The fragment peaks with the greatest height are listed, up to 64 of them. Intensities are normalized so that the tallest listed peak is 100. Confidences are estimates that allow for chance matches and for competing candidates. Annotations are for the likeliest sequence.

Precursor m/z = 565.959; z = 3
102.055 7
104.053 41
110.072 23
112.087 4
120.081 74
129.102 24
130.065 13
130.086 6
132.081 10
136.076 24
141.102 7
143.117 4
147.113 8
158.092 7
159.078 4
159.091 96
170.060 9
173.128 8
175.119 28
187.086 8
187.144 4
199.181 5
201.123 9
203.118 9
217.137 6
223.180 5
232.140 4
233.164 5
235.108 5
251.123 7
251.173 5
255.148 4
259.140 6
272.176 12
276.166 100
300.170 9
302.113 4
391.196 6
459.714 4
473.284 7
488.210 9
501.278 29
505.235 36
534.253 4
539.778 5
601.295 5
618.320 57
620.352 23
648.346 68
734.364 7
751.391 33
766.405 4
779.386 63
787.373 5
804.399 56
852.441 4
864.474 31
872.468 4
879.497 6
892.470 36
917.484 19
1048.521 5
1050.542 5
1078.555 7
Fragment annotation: 175.119 y1 +R, 276.166 y2 +T, 391.196 y3 +D, 505.235 y4 +N, 618.320 y5 +L, 804.399 y6 +W, 917.484 y7 +L, 1048.521 y8 +M, 501.278 b5, 648.346 b6 +F, 779.386 b7 +M, 892.470 b8 +L, 1078.555 b9 +W, 539.778 b9^2, 158.092 y1-17, 259.140 y2-17, 488.210 y4-17, 601.295 y5-17, 787.373 y6-17, 473.284 a5, 620.352 a6, 751.391 a7, 864.474 a8, 272.176 internal LW-28, 300.170 internal LW, 104.053 imm(M), 112.087 imm(R-17), 120.081 imm(F), 159.091 imm(W)
Sequence: RATTAFMLWLNDTR (0.99)
Molecular formula: C75H118N22O21S | Explained intensity: 77% | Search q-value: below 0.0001 | Source protein: FACT complex subunit Ssrp1 (Ssrp, Q05344) | Protein positions: 557-570 | Organism: Drosophila melanogaster

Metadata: The sample material stems from Drosophila melanogaster. enzyme=trypsin. Instrument used: Q Exactive. Fragmentation used: HCD.